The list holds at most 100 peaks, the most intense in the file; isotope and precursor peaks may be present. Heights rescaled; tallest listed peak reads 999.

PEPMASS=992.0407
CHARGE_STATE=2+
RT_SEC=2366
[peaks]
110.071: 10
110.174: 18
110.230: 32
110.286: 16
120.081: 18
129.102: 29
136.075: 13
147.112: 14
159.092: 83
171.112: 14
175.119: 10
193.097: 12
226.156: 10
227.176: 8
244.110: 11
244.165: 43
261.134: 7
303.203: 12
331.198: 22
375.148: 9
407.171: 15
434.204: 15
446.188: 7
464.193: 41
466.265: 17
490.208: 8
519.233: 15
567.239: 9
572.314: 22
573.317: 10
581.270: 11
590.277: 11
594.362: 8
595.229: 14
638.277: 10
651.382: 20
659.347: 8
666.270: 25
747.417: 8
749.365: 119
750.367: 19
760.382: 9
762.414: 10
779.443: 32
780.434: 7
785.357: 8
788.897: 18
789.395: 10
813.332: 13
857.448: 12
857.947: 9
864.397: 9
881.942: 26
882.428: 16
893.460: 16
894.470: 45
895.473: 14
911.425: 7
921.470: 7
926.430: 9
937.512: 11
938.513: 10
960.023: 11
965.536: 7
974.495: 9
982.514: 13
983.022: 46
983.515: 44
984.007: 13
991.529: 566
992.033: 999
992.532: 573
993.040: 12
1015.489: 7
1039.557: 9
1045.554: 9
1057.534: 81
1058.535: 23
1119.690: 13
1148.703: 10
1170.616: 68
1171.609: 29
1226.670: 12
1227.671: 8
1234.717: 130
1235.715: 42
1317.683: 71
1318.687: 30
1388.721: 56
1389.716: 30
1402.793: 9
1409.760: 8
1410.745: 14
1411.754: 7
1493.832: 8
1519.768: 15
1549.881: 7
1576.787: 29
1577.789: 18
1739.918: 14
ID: VAVPLRELLQDPAFCSPK
Reliability: 0.99
Chemical formula: C90H147N23O25S
Precursor mass error: +0.5 ppm
Matched intensity: 54%
From protein: Cell divisionFtsK/SpoIIIE (Amuc_2076, B2UPB4)
Protein positions: 412-429
Protein's organism: Akkermansia muciniphila
Measured neutral mass: 1982.067 Da
Matched peaks: 120.081: imm. F, 129.102: y1-18, 147.112: y1, 171.112: b2, 226.156: y2-18, 244.165: y2, 331.198: y3, 434.204: y4, 581.270: y5, 749.365: y7, 750.367: y7 M+1, 857.448: y15^2, 857.947: y15^2 M+1, 864.397: y8, 983.022: parent-18^2, 983.515: parent-18^2 M+1, 992.033: parent^2, 992.532: parent^2 M+1, 993.040: parent^2 M+2, 1119.690: b10, 1234.717: b11, 1235.715: b11 M+1, 1402.793: b13, 1549.881: b14, 1739.918: b16
Another precursor seems to contribute: GYWGMAFLYDQGKYGVK (2+, m/z 991.98): 303.203: y3, 407.171: b3, 464.193: b4, 466.265: y4, 594.362: y5, 595.229: b5, 651.382: y6, 666.270: b6, 779.443: y7, 813.332: b7, 894.470: y8, 1057.534: y9, 1170.616: y10, 1317.683: y11, 1388.721: y12, 1519.768: y13, 1576.787: y14

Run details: Species of origin: Akkermansia muciniphila ATCC BAA-835. The sample: strain: MucT (ATCC BAA-835); material: cells; medium: basal medium; treatment: vehicle control; time: 12 h. Digest: trypsin. Recorded with HCD fragmentation (instrument: Orbitrap Exploris 480).